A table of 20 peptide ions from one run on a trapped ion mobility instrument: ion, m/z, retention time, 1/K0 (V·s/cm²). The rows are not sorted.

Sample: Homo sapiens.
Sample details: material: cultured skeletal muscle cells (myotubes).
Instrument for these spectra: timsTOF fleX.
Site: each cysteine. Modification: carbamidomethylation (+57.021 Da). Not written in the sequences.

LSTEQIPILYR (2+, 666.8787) RT 33.8 min; 1/K0 = 0.871
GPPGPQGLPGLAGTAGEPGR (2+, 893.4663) RT 28.0 min; 1/K0 = 1.008
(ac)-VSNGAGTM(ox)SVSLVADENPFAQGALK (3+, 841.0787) RT 33.9 min; 1/K0 = 0.878
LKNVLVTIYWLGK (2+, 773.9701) RT 47.0 min; 1/K0 = 0.971
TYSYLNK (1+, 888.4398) RT 11.6 min; 1/K0 = 1.254
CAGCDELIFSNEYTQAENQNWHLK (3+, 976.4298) RT 35.5 min; 1/K0 = 0.938
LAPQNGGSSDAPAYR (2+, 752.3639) RT 11.5 min; 1/K0 = 0.881
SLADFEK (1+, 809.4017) RT 16.5 min; 1/K0 = 1.175
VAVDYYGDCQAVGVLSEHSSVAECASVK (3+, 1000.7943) RT 31.3 min; 1/K0 = 1.057
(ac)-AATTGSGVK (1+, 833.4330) RT 9.0 min; 1/K0 = 1.215
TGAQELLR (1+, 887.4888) RT 14.6 min; 1/K0 = 1.249
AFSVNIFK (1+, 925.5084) RT 32.6 min; 1/K0 = 1.265
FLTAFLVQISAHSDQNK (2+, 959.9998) RT 40.7 min; 1/K0 = 1.138
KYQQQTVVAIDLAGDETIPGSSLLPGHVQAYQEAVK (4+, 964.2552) RT 42.4 min; 1/K0 = 0.931
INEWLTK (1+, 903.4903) RT 19.1 min; 1/K0 = 1.259
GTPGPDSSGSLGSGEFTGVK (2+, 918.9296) RT 23.4 min; 1/K0 = 1.008
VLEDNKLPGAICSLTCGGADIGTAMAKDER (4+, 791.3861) RT 37.0 min; 1/K0 = 0.966
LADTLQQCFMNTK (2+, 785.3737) RT 28.3 min; 1/K0 = 0.957
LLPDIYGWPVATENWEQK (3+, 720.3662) RT 50.4 min; 1/K0 = 0.884
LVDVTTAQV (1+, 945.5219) RT 26.8 min; 1/K0 = 1.262